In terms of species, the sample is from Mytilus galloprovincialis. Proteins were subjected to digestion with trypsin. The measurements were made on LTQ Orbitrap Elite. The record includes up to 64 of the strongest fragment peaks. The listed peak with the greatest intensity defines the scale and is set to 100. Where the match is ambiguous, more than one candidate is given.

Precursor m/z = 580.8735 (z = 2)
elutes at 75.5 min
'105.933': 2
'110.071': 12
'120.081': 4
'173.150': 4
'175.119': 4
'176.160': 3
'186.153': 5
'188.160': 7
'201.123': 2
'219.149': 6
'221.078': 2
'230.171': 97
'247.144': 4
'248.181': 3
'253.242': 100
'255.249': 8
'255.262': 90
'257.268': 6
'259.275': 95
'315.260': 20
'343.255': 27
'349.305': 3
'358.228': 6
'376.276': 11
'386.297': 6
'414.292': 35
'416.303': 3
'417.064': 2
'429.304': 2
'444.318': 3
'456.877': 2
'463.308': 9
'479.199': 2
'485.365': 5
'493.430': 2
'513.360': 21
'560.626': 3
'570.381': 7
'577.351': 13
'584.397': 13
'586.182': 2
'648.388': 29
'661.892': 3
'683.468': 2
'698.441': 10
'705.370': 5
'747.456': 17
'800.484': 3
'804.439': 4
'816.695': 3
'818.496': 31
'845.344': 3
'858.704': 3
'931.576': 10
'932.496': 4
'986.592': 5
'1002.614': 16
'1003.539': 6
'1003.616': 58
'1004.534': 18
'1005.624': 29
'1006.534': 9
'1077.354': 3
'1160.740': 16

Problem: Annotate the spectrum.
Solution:
230.171: intact tag
414.292: b2
818.496: y6
648.388: y4
343.255: b1
513.360: b3
315.260: a1
747.456: y5
1160.740: p
584.397: b4
577.351: y3
376.276: y1
698.441: b5
463.308: y2
386.297: a2
485.365: a3
800.484: y6-H2O

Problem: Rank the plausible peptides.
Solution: [TMT6plex]-LAVANSK[TMT6plex]
ID confidence: 99%
Likely also present: [TMT6plex]-QVLLSGC[Carbamidomethyl]R/2 at m/z 581.33, with y1 175.119, b3 570.381, b4 683.468, y6 705.370, y7 804.439